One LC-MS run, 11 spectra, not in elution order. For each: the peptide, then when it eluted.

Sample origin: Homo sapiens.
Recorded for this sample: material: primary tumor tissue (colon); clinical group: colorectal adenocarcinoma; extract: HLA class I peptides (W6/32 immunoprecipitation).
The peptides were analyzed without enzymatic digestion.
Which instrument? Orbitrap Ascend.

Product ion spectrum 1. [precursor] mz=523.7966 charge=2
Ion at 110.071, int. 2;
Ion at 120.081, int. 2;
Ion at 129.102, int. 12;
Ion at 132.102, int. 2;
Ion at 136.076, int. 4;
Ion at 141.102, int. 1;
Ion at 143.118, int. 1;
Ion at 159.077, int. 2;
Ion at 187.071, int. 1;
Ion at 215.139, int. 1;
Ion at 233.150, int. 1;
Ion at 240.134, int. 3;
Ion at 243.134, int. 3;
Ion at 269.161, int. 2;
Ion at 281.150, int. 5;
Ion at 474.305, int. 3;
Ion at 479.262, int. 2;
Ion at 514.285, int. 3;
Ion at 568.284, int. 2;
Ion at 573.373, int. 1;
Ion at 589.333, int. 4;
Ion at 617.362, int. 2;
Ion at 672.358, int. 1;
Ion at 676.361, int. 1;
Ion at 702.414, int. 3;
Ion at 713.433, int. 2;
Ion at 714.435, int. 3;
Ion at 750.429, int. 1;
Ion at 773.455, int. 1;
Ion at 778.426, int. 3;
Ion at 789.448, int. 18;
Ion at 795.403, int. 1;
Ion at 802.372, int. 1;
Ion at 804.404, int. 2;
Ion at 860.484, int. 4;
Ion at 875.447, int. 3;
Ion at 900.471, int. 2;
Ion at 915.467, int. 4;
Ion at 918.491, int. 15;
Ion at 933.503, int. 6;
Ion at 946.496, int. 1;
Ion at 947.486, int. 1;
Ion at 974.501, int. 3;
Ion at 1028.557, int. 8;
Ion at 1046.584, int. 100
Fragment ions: y1 132.102; b2-H2O 240.134; y4 474.305; y5 589.333; b6 672.358; y6 702.414; y7 789.448; y8 918.491; p 1046.584
Proposed peptide: KESLDVSRL
Conf.: near certain, 99%
RT: 51.8 min

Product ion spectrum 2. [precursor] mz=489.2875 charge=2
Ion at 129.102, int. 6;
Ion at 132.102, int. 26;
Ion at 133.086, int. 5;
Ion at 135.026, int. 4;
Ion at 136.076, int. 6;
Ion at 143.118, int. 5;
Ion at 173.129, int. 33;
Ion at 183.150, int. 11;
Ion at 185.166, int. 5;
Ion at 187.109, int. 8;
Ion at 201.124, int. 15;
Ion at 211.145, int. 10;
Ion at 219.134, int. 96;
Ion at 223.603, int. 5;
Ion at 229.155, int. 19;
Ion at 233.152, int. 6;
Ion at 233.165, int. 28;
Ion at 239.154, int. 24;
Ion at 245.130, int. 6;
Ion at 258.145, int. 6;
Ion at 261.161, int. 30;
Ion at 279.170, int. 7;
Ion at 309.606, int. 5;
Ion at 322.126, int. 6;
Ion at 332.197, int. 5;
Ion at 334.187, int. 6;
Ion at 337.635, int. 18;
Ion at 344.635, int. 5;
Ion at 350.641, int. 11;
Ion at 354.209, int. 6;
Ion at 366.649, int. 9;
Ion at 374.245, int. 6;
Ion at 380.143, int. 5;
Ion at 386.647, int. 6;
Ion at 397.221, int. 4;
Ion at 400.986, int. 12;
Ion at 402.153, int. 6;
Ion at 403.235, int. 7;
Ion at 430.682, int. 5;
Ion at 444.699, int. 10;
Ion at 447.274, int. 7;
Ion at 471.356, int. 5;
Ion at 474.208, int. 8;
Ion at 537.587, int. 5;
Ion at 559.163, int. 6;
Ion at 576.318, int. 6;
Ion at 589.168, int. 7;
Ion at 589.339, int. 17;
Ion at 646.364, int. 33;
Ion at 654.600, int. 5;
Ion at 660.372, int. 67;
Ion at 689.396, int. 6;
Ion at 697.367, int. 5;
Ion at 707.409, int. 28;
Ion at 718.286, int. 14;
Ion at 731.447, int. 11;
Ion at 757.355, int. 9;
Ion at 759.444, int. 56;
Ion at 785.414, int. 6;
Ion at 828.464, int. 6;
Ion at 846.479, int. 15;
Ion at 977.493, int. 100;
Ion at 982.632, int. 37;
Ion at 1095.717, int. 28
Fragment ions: y1 132.102; y2-H2O 201.124; y2 219.134; b2 258.145; int. AFL 332.197; int. AFLA 403.235; b5 589.339; b6 660.372; a7 731.447; b7 759.444; b8-H2O 828.464; b8 846.479
Proposed peptide: KEAFLAVSL
Conf.: near certain, 98%
RT: 92.2 min

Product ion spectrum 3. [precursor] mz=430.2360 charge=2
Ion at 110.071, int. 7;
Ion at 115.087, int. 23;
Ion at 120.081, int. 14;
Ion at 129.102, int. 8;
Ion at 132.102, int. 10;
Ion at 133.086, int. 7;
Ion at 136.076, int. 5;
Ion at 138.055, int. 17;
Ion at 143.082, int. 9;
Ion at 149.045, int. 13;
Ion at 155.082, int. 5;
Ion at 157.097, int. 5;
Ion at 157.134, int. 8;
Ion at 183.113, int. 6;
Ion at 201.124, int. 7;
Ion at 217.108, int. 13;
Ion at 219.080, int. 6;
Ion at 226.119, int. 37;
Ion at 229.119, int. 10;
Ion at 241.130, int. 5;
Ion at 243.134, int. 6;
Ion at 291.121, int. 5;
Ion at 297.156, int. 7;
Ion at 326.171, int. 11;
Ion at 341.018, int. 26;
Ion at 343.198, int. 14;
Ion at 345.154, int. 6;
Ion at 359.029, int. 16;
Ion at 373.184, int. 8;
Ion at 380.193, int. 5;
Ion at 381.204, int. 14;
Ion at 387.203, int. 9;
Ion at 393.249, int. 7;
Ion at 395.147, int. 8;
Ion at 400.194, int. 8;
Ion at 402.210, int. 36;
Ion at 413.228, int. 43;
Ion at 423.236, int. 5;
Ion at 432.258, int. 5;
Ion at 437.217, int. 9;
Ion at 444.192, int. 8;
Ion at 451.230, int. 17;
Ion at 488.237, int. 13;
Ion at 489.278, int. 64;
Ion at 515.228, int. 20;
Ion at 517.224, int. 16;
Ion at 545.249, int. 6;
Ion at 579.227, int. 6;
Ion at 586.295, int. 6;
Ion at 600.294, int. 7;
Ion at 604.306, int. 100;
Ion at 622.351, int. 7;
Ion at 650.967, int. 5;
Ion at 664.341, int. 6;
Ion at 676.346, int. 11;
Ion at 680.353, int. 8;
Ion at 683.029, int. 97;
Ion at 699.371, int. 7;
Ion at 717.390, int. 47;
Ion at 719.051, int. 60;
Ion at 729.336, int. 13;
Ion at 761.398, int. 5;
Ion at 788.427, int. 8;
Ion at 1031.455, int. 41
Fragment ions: a2 115.087; y1 132.102; b2 143.082; y2-H2O 201.124; y4 432.258; y5 489.278; y6-H2O 586.295; y6 604.306; y7 717.390; y8 788.427
Proposed peptide: AALDGGRSL
Conf.: near certain, 99%
RT: 39.5 min

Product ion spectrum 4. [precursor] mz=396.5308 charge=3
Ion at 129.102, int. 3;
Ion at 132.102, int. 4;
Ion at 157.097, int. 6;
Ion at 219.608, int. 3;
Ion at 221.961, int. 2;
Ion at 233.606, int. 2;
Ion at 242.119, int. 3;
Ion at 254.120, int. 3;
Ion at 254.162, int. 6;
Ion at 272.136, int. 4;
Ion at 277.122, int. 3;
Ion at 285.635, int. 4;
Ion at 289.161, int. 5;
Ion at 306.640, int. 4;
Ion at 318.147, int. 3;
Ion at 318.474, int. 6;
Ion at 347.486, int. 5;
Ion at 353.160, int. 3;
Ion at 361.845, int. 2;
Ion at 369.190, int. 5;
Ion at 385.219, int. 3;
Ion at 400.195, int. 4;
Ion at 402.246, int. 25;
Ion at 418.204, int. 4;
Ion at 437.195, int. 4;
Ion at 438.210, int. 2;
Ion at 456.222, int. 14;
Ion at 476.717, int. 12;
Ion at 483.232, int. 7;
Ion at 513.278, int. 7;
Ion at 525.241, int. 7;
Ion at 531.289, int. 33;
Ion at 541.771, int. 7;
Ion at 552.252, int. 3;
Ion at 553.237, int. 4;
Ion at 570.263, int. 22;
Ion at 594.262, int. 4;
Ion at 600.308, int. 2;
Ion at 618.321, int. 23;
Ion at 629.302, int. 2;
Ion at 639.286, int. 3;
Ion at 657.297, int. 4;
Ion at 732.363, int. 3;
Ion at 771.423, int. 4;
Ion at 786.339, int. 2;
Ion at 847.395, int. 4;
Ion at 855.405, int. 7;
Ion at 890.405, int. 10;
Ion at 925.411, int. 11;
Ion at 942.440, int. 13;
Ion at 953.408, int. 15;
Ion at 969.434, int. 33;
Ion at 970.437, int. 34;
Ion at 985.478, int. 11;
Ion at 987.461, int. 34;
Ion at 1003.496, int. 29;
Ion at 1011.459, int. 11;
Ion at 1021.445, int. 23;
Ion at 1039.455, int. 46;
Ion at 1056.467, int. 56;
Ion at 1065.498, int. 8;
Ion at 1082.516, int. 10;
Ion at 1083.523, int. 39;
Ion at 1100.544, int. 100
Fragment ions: y1 132.102; a2 157.097; b4-H2O^2 219.608; int. PR 254.162; int. RD 272.136; b5-NH3^2 277.122; b5^2 285.635; int. PRD 369.190; y3-NH3 385.219; int. ERN 400.195; y3 402.246; b4-H2O 438.210; b4 456.222; int. PRDN 483.232; y4-H2O 513.278; y4 531.289; y9-H2O^2 541.771; b5-H2O 552.252; b5-NH3 553.237; b5 570.263; y5-H2O 600.308; y5 618.321; a6 629.302; b6-H2O 639.286; b6 657.297; y6 732.363; b7 786.339; y7 847.395; b8-NH3 925.411; b8 942.440; y8-H2O 985.478; y8 1003.496; b9-NH3 1039.455; y9-NH3 1083.523; y9 1100.544
Proposed peptide: SPRDNSERNL
Conf.: near certain, 99%
RT: 17.0 min

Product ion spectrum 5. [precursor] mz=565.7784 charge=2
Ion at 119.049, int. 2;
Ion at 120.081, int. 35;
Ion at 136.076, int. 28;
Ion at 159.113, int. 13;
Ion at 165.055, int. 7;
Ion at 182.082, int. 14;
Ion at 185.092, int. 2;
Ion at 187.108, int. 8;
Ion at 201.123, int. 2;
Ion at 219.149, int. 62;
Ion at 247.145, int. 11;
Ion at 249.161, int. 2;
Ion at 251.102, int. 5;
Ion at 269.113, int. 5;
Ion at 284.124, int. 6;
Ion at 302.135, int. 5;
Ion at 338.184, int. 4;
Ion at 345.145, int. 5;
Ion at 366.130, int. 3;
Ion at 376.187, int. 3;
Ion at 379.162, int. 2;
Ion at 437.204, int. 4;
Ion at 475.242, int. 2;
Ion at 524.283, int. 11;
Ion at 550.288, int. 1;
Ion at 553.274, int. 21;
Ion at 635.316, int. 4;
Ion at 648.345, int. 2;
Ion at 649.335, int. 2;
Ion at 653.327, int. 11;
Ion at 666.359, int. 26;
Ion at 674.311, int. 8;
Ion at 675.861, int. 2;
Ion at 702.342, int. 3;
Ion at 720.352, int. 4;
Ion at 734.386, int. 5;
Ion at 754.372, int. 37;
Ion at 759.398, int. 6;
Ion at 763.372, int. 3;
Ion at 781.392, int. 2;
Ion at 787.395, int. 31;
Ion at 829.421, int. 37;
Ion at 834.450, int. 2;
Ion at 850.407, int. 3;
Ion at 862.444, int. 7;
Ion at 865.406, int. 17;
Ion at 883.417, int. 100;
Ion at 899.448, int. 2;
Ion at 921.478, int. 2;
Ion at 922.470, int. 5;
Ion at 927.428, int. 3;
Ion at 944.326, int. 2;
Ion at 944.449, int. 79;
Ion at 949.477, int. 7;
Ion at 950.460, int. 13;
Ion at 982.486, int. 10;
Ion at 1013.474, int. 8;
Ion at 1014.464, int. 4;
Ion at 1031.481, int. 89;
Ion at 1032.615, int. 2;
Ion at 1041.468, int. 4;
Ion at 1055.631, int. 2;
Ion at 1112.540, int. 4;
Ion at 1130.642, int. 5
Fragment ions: imm(Y) 136.076; a2 159.113; y1 182.082; b2 187.108; y2-H2O 251.102; y2 269.113; b3-H2O 284.124; b3 302.135; int. SDY 366.130; y3-H2O 379.162; b8^2 475.242; y4 553.274; y5-H2O 648.345; y5-NH3 649.335; y5 666.359; b6 734.386; y6 829.421; a7 834.450; b7 862.444; a8 921.478; y7-NH3 927.428; y7 944.449; b8 949.477; y8-H2O 1013.474; y8-NH3 1014.464; y8 1031.481
Proposed peptide: VSDYLRQSY
Conf.: near certain, 99%
RT: 53.6 min

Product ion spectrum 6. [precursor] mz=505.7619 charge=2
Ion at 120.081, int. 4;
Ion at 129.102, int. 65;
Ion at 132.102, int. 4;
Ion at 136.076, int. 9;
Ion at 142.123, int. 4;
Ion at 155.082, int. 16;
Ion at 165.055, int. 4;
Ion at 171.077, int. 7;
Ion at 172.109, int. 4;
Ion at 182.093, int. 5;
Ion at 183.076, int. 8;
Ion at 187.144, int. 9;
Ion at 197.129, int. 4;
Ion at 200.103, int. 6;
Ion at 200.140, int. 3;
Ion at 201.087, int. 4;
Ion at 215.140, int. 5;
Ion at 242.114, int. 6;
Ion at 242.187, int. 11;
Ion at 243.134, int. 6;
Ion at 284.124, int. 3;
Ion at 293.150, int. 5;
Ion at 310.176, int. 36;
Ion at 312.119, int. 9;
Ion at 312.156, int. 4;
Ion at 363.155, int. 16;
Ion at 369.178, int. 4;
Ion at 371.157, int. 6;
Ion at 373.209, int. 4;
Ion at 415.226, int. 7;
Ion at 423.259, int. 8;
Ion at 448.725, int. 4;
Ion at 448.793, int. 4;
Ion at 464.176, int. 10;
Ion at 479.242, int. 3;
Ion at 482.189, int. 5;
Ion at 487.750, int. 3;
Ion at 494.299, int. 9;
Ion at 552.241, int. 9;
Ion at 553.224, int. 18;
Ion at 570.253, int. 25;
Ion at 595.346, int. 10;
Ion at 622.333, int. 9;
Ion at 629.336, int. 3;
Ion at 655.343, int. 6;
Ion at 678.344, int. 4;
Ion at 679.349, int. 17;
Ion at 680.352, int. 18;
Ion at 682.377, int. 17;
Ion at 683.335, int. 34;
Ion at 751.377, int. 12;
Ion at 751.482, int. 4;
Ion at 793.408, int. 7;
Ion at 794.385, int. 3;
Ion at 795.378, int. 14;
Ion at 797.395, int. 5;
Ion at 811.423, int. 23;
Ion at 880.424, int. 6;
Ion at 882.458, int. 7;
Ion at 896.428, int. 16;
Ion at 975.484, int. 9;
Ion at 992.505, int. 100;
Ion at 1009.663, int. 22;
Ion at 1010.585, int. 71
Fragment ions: imm(Y) 136.076; a2 172.109; b2-H2O 182.093; b2-NH3 183.076; b2 200.103; y2-NH3 293.150; y2 310.176; b3-NH3 312.119; int. STAL 373.209; b8^2 415.226; y3 423.259; y4 494.299; b6-H2O 570.253; y5 595.346; y6 682.377; b7-H2O 683.335; y7-H2O 793.408; y7 811.423; y8 882.458
Proposed peptide: QAESTALKY
Conf.: near certain, 99%
RT: 39.4 min

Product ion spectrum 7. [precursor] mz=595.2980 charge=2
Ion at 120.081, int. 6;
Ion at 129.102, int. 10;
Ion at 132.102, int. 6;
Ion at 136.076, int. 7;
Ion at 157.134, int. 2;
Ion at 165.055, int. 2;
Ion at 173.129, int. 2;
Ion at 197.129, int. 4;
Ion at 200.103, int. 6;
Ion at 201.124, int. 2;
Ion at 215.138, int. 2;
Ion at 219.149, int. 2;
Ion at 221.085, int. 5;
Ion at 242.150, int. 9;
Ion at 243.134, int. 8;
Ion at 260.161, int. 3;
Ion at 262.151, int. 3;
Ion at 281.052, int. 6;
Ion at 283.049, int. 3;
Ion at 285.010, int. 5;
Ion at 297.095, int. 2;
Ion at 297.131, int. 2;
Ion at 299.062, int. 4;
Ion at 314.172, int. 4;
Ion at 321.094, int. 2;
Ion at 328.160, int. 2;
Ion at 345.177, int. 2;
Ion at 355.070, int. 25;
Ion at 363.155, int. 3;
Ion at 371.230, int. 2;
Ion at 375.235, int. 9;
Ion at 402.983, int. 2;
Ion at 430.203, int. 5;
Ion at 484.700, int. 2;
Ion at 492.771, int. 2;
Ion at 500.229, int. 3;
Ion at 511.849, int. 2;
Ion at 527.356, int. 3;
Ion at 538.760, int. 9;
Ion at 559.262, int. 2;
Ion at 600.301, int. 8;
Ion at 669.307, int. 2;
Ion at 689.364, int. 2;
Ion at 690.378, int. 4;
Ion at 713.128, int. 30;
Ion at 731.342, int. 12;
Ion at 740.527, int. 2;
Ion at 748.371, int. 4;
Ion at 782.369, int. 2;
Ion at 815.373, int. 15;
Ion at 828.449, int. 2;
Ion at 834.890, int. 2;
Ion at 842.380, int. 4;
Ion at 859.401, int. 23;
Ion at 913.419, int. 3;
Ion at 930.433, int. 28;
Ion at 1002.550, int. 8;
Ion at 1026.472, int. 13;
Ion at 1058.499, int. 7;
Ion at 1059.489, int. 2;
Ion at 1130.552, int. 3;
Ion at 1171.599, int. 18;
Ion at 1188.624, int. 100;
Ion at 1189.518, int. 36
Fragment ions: y1 132.102; y2-H2O 242.150; y2-NH3 243.134; y2 260.161; y3-NH3 314.172; int. QAQ 328.160; b3 371.230; b7^2 430.203; b5 600.301; b6 731.342; b7-NH3 842.380; b7 859.401; b8-NH3 913.419; b8 930.433; b9 1058.499
Proposed peptide: KELNDMQAQL
Conf.: near certain, 99%
RT: 55.8 min

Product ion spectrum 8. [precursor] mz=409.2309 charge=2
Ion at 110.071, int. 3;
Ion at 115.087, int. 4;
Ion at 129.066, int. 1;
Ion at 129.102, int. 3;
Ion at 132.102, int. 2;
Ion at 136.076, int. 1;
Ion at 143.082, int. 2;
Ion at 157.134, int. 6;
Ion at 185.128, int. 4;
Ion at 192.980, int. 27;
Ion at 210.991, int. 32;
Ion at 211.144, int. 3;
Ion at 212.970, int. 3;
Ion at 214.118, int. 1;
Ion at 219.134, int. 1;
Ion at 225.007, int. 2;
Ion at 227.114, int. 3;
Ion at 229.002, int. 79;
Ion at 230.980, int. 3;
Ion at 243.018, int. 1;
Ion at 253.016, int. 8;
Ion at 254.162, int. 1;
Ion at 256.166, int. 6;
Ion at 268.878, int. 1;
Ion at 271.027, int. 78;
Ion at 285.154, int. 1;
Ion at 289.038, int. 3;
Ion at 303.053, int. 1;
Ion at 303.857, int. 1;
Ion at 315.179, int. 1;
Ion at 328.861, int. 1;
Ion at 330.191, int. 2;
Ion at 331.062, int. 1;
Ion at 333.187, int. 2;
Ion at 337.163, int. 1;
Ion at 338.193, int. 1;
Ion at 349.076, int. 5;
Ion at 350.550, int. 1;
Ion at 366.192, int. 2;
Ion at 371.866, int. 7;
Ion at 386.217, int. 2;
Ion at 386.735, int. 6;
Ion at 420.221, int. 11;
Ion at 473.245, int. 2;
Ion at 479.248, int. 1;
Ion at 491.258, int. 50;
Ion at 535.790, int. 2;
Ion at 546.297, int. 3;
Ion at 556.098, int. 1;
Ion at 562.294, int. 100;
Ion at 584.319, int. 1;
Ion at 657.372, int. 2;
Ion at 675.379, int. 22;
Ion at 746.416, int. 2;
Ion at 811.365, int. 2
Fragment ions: a2 115.087; b2 143.082; int. AI-CO 157.134; int. AI 185.128; b3 256.166; y3-H2O 315.179; y3 333.187; y7^2 338.193; int. AASR 386.217; y4 420.221; y5-H2O 473.245; y5 491.258; y6 562.294; y7-H2O 657.372; y7 675.379; y8 746.416
Proposed peptide: AAIAASRSA
Conf.: near certain, 99%
RT: 16.4 min

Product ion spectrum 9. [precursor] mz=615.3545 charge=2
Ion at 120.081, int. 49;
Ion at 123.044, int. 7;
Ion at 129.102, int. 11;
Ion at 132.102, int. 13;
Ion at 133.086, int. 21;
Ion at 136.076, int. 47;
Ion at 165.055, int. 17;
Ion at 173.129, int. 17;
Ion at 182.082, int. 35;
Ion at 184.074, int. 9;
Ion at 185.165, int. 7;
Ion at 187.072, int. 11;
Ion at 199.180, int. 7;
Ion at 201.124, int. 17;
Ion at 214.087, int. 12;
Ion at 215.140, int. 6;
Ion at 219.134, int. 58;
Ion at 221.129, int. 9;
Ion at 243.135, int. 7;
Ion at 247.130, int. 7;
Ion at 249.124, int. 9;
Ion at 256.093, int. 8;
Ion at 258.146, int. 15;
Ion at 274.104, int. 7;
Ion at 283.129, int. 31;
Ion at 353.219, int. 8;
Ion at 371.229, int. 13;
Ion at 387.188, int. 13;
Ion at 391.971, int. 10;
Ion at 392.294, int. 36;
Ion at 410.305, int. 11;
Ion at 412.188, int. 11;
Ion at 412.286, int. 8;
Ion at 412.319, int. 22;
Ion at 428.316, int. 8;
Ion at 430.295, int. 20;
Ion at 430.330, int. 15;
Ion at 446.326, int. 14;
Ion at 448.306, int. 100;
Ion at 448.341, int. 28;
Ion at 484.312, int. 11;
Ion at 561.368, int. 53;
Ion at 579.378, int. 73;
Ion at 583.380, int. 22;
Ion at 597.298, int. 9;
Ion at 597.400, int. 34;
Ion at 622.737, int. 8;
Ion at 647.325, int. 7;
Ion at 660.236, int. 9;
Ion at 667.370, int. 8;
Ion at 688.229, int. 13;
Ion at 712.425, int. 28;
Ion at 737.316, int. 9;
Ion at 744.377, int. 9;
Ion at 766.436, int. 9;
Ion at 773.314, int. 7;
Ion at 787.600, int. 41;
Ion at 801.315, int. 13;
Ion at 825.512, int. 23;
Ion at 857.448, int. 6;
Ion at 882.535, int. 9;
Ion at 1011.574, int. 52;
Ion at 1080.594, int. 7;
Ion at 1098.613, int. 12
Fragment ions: y1 132.102; y2-H2O 201.124; y2 219.134; int. GES-H2O 256.093; b2 258.146; int. GES 274.104; b3-H2O 353.219; b3 371.229; y4-H2O 387.188; b4 484.312; b5 583.380; y6 647.325; b6 712.425; b7 825.512; b8 882.535; b9 1011.574; b10-H2O 1080.594; b10 1098.613
Proposed peptide: KELLVEIGESL
Conf.: near certain, 99%
RT: 108.2 min

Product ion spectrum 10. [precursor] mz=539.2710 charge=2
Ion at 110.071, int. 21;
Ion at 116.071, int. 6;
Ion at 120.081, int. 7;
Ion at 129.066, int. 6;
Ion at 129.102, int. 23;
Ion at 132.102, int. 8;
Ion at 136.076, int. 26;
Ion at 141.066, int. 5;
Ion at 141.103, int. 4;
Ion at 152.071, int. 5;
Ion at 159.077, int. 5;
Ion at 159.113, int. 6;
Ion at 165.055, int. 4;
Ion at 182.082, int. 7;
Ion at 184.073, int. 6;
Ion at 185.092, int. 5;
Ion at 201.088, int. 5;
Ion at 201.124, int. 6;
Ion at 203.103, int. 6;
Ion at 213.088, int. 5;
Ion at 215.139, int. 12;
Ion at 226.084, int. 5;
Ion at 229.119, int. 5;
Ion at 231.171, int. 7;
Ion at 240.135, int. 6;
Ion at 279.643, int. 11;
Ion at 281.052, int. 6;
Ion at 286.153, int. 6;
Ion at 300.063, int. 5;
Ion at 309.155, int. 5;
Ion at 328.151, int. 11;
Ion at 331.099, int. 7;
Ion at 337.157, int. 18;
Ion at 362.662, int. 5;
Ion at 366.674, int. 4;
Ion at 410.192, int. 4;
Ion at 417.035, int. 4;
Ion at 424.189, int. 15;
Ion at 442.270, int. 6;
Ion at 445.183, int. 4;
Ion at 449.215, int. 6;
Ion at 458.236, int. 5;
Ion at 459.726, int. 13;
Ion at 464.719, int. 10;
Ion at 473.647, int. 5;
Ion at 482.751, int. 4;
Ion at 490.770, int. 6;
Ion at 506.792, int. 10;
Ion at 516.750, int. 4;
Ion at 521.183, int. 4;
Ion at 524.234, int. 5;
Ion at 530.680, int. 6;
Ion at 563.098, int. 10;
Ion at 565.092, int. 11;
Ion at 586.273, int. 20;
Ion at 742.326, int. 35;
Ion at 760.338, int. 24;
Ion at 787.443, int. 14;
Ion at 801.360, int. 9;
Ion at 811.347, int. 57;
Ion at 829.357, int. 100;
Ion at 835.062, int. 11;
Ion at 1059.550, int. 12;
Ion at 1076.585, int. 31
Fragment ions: imm(H) 110.071; y1 132.102; imm(Y) 136.076; y2 231.171; b2 286.153; b5-H2O^2 328.151; b5^2 337.157; b7^2 424.189; b3 449.215; b8-H2O^2 464.719; b4 586.273; b6-H2O 742.326; b6 760.338; b7-H2O 829.357
Proposed peptide: REYHSSSVL
Conf.: near certain, 99%
RT: 30.6 min

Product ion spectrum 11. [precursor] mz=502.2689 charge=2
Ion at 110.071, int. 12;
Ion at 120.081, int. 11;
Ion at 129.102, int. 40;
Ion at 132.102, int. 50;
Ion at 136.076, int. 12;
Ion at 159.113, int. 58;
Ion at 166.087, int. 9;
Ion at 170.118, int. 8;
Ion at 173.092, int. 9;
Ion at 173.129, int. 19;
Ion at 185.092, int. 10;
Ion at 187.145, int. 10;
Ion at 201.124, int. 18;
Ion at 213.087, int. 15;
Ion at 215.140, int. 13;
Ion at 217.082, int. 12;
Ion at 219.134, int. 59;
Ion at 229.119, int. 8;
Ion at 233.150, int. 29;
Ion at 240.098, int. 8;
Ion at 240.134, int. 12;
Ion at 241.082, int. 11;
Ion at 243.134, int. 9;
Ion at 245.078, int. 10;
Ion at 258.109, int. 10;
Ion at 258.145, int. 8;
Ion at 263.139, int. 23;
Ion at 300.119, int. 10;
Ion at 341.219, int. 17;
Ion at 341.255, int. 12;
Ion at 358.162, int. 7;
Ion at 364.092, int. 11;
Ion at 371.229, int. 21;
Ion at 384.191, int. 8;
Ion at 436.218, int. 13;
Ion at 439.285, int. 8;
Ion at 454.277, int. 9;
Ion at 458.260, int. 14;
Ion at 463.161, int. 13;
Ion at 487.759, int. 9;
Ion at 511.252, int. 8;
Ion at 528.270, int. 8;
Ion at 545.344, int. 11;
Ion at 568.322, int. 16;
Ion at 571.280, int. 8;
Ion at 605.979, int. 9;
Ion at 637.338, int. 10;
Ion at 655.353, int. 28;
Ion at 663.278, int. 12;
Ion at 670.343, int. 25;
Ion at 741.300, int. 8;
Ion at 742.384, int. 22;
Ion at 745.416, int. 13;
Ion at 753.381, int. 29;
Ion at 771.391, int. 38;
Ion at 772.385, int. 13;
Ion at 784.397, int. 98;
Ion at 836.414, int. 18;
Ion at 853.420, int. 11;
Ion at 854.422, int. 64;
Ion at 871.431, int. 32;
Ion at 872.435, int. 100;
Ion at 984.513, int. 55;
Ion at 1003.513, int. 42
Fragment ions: y1 132.102; y2-H2O 215.140; y2 233.150; b2-H2O 240.134; b2 258.145; int. SPD 300.119; b3 371.229; b4 458.260; y5-H2O 528.270; b6 670.343; b7-H2O 753.381; b7 771.391; b8-H2O 854.422; b8 872.435
Proposed peptide: KEISPDTTL
Conf.: near certain, 99%
RT: 46.2 min